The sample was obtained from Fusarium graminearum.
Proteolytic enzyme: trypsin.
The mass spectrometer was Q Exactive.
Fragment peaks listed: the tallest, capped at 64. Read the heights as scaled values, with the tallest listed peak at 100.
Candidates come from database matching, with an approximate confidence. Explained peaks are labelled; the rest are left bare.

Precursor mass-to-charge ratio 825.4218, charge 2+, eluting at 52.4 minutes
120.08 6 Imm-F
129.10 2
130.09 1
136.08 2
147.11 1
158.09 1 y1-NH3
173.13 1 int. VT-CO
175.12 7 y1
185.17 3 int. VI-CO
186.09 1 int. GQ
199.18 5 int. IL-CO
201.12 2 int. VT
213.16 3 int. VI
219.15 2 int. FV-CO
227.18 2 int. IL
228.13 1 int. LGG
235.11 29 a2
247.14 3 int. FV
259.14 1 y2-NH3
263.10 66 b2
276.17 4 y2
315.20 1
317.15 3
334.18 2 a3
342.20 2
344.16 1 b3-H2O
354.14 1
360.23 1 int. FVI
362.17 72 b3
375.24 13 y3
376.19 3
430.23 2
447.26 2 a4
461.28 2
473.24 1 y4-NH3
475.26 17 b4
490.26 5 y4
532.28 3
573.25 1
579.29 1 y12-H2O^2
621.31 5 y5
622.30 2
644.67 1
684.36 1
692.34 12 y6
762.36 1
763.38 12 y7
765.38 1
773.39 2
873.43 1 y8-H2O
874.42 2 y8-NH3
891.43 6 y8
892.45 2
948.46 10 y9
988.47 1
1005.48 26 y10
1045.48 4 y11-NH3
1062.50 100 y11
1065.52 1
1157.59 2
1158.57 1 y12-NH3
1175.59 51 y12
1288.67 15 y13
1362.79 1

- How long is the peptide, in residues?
  A total of 16 residues.

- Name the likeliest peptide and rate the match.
  DFVILGGGQAAMDVTR
Confidence: 0.99

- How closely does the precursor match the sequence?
  The m/z should be 825.4194 in theory, so the error is +2.9 ppm.

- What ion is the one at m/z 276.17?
  m/z 276.17 = y2; the last 2 residues (TR), charge 1+.

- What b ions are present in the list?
  b2, b3 and b4.

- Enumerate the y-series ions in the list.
  y1, y2, y3, y4, y5, y6, y7, y8, y9, y10, y11, y12 and y13.